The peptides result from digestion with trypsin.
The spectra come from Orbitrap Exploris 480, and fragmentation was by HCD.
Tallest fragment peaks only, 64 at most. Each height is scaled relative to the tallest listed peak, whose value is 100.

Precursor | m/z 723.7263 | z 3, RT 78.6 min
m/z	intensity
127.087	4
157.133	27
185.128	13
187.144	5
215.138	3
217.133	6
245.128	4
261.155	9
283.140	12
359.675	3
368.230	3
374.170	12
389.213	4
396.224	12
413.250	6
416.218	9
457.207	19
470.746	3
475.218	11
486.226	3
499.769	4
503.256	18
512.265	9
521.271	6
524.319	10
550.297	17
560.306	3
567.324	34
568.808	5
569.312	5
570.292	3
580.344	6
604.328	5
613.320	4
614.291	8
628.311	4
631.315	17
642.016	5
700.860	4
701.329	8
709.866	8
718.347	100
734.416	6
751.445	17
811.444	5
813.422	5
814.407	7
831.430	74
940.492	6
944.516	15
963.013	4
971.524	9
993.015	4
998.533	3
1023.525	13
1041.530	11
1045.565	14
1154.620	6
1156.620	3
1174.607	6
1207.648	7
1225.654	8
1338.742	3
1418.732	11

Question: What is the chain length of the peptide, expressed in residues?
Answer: It contains 20 residues.

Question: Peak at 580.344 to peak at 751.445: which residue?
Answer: They sit 171.101 apart, and that matches lysine (K) with carbamylation (residue mass 171.101).

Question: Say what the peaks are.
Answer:
157.133	a2
185.128	b2
187.144	int TL-CO
215.138	int TL
217.133	int PF-CO
245.128	int PF
261.155	y3
283.140	int PGQ
359.675	y7++
374.170	int PFE
389.213	y4
396.224	int LPGQ
413.250	int QLK(carb)
416.218	y8++
475.218	int PFET
486.226	y5-NH3
503.256	y5
567.324	int PGQLK(carb)
580.344	b6
604.328	b11-H2O++
614.291	y6-NH3
631.315	y6
700.860	y13-H2O++
709.866	y13++
718.347	y7
734.416	b7-NH3
751.445	b7
813.422	y8-H2O
814.407	y8-NH3
831.430	y8
944.516	y9
1045.565	y10
1174.607	y11
1207.648	b11-H2O
1225.654	b11
1338.742	b12
1418.732	y13

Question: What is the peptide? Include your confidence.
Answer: ALPGQLK(carb)PFETLLSQNQGGK
Estimated confidence: 0.90

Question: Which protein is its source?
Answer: Glutathione S-transferase P (GSTP1, P09211), residues 122 to 141.